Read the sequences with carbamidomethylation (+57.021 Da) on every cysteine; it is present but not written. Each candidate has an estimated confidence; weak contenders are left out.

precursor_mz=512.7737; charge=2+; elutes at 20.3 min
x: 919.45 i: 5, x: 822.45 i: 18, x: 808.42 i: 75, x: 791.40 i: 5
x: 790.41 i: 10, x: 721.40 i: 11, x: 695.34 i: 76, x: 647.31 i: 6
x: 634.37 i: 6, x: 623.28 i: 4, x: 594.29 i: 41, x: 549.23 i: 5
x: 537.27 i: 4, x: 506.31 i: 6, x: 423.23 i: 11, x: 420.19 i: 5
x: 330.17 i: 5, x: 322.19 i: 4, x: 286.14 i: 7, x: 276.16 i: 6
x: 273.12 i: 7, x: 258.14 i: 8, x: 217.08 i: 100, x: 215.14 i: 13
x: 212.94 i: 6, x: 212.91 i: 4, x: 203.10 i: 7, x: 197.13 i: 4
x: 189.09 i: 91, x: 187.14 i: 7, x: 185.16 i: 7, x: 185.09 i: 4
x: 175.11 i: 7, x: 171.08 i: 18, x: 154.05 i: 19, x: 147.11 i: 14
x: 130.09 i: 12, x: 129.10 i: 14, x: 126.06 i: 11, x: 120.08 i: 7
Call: TTTSQAIFR
Confidence in the match: 0.90
Runners-up: none close
Modifications: none; Mass error: -2.0 ppm; Bond coverage: 5 of 8; Stretches of unproven order: A6-I7, F8-R9
Fragment matches:
* 322.19 = y2
* 506.31 = y4
* 634.37 = y5
* 721.40 = y6
* 822.45 = y7
* 203.10 = b2
* 185.09 = b2-18
* 286.14 = b3-18
* 175.11 = a2
* 276.16 = a3
* 120.08 = F immonium
Likely interfering peptide: SELTGNFEK, charge 2, m/z 512.75; its peaks: y1 147.11, b2 217.08, b3 330.17, y3 423.23, y4 537.27, y5 594.29, y6 695.34, y7 808.42

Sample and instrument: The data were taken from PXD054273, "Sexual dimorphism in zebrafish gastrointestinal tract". The specimen is from Danio rerio. The peptides result from digestion with trypsin. These are HCD spectra acquired on Q Exactive HF.